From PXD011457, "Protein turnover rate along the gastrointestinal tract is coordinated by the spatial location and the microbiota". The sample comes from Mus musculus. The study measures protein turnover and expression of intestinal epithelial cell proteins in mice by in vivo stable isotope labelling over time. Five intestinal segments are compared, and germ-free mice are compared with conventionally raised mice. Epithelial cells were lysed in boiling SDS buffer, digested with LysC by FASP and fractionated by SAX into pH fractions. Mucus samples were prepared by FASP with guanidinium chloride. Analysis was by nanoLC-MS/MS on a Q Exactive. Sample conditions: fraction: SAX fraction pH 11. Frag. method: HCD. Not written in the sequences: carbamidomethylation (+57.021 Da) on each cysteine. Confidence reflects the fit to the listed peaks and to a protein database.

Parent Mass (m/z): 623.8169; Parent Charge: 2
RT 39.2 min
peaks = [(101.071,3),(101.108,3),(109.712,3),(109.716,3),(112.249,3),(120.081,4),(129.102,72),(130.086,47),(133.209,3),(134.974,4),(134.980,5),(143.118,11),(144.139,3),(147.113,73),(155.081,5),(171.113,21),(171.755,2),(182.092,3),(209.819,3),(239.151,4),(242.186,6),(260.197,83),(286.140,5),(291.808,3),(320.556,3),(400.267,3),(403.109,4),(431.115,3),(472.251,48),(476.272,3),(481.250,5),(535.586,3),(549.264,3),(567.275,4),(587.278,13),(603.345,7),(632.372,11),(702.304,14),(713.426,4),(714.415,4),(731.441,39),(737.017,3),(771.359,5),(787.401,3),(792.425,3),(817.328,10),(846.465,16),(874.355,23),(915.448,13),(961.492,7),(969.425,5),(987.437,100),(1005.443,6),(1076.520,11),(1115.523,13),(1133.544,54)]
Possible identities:
1) LGDDDVRTDLK | 99%
Chemical formula: C51H87N15O21
Monoisotopic mass: 1245.6201 Da
Mass error: -0.7 ppm
Matched intensity: 80%
Bond coverage: 9 of 10
Source protein: Caprin-1 (Caprin1, Q60865)
Location: 157-167
Species: Mus musculus
Neutral mass: 1245.619 Da
Order not fixed by the main ion series: T8-D9
Peak labels: y1 (147.113) | y2 (260.197) | y4 (476.272) | y5 (632.372) | y6 (731.441) | y7 (846.465) | y8 (961.492) | y8++ (481.250) | y9 (1076.520) | y10 (1133.544) | y10++ (567.275) | b2 (171.113) | b3 (286.140) | b7 (771.359) | b9 (987.437) | y1-H2O (129.102) | y1-NH3 (130.086) | y2-H2O (242.186) | y6-H2O (713.426) | y6-NH3 (714.415) | y10-H2O (1115.523) | b9-H2O (969.425) | a2 (143.118) | int GDDD (403.109) | int DVRT (472.251) | imm(K) (101.108)